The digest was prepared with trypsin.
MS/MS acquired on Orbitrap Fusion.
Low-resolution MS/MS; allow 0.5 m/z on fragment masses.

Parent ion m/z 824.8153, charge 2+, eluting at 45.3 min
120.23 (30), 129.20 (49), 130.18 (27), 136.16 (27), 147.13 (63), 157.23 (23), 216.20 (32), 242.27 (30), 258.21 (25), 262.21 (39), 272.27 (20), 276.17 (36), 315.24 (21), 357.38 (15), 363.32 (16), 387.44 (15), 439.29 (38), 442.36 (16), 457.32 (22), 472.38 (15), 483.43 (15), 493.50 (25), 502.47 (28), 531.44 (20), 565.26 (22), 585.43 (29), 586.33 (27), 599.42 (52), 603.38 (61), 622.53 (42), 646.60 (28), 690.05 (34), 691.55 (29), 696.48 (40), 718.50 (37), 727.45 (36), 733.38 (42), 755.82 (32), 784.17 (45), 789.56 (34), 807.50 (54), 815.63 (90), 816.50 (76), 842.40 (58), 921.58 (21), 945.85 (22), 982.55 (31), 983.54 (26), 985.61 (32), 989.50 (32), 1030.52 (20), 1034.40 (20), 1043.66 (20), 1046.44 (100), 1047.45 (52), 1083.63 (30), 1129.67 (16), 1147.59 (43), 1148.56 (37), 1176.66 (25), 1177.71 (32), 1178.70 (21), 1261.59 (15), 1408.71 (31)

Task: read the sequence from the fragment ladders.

For precursor m/z 824.8153 and charge 2+: neutral mass 1647.616 Da.

y ions in order from the C-terminus, measured from water plus a proton (19.018):
y1 147.13: +128.11 = K/Q
y2 276.17: +129.04 = E
y3 439.29: +163.12 = Y
y4 599.42: +160.13 = C(+57.02)
y5 727.45: +128.03 = K/Q
y6 842.40: +114.95 = D
y7 989.50: +147.10 = possibly F, or M(+15.99)
y8 1046.44: +56.94 = G
y9 1147.59: +101.15 = T
y10 1261.59: +114.00 = N
y11 1408.71: +147.12 = F
The whole peptide (MH+) lies 239.91 above the last y ion, matching a stretch of undetermined residues

b ions, from the N-terminus, starting at a proton (1.007):
b 502.47: +501.46 = a stretch of undetermined residues
b 603.38: +100.91 = T
b 807.50: +204.12 = perhaps F + G, or G + M(+15.99) (order unknown)

Sequence with mass gaps: [239.91]FNTG[147.10]D(K/Q)C[+57.0215]YE(K/Q).

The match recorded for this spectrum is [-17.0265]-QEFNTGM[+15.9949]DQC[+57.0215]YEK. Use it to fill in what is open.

The gap of 239.91 is [-17.0265]-QE, calculated 240.075.
The gap of 147.10 is M[+15.9949], calculated 147.035.
The peptide's calculated mass is 1647.618 Da.

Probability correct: 99%
Ions assigned: 147.13 = y1 +K | 276.17 = y2 +E | 439.29 = y3 +Y | 599.42 = y4 +C[+57.0215] | 727.45 = y5 +Q | 842.40 = y6 +D | 989.50 = y7 +M[+15.9949] | 1046.44 = y8 +G | 1147.59 = y9 +T | 1261.59 = y10 +N | 1408.71 = y11 +F | 502.47 = b4 | 603.38 = b5 +T | 807.50 = b7 +GM[+15.9949] | 129.20 = y1-H2O | 258.21 = y2-H2O | 1129.67 = y9-H2O | 585.43 = b5-H2O | 815.63 = precursor-H2O^2 | 120.23 = imm(F) | 136.16 = imm(Y) | 1047.45 = y8+i | 1148.56 = y9+i